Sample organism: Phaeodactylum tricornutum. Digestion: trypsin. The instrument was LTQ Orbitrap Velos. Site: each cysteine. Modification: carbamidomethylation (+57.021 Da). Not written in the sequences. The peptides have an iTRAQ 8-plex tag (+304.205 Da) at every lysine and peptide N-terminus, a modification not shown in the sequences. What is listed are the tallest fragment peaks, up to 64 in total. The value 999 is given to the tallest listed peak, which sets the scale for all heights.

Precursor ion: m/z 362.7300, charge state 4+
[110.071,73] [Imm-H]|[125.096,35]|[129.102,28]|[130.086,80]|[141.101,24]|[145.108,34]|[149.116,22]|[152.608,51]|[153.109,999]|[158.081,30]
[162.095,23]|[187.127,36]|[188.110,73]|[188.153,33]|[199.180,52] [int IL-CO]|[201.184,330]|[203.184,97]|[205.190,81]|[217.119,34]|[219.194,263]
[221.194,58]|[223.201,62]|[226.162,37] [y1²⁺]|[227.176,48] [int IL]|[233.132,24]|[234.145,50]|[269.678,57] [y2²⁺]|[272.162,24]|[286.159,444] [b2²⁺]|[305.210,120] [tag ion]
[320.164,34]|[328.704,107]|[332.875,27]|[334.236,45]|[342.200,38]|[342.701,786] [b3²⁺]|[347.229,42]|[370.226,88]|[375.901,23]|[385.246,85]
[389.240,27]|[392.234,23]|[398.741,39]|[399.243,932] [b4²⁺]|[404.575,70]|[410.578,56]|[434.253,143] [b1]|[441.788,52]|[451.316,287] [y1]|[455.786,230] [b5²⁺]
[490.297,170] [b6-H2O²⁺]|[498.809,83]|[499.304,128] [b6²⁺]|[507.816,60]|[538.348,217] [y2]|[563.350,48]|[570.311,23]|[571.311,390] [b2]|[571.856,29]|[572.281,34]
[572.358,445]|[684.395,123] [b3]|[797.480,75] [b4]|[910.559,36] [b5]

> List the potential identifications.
{"EHILLSK": "99%"}

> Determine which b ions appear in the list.
b1, b2, b3, b4, b5 and b6.

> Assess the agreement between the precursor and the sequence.
Error -7.6 ppm vs. calculated m/z 362.7328.

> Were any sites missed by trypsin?
No.